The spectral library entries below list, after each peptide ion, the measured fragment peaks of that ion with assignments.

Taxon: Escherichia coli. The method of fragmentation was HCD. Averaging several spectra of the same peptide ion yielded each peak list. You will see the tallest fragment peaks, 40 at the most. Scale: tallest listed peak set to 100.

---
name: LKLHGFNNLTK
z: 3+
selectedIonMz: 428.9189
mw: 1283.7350
moz: [102.056,110.072,120.081,129.103,130.066,130.087,147.113,159.092,166.062,173.129,177.103,187.145,197.129,200.139,215.140,223.156,230.151,234.125,242.187,248.161,251.151,258.147,272.175,334.716,359.029,361.242,379.246,462.758,465.745,490.289,494.249,504.769,522.287,577.825,586.333,589.332,680.333,793.422,924.506,930.480]
rel: [12,16,32,100,7,24,31,30,6,5,4,9,3,3,9,3,4,4,4,14,12,13,6,5,24,4,4,7,20,24,25,5,7,4,13,6,21,19,6,4]
annotation: [null,"imm H","imm F","y1-H2O",null,"y1-NH3","y1",null,null,null,null,null,null,null,null,null,"y2-H2O",null,"b2","y2",null,null,null,null,null,"y3","internal-KLH","b8 2+","y8 2+",null,null,null,"y9 2+","y10-NH3 2+","y10 2+","y5",null,"y7","b8","y8"]
ID confidence: 99%